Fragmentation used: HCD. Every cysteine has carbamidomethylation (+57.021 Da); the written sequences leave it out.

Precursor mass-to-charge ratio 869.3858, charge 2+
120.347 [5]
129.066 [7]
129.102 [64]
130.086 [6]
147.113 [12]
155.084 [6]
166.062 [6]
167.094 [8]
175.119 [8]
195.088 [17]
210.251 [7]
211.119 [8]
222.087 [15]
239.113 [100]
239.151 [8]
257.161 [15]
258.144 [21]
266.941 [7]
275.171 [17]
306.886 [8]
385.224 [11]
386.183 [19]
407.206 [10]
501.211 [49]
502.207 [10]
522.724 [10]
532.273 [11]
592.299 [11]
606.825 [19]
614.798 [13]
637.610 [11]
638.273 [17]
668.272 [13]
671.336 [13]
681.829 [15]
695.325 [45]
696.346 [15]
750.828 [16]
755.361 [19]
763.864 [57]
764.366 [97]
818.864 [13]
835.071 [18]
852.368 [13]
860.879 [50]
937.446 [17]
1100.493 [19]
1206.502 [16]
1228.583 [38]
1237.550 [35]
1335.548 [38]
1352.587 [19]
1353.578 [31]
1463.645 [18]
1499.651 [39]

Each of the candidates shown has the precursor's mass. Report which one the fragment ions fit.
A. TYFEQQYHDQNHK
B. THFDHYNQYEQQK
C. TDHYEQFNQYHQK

Select B (THFDHYNQYEQQK). Matched b and y ions stand at 2 for A, 17 for B and 3 for C.

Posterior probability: 99%
Identified fragments: y1 (147.113); y2 (275.171); y4 (532.273); y5 (695.325); y7 (937.446); y8 (1100.493); y9 (1237.550); y10 (1352.587); y11 (1499.651); y12++ (818.864); b2 (239.113); b3 (386.183); b4 (501.211); b5 (638.273); b9 (1206.502); b10 (1335.548); b10++ (668.272); y1-H2O (129.102); y1-NH3 (130.086); y2-H2O (257.161); y2-NH3 (258.144); a2 (211.119); precursor-NH3++ (860.879)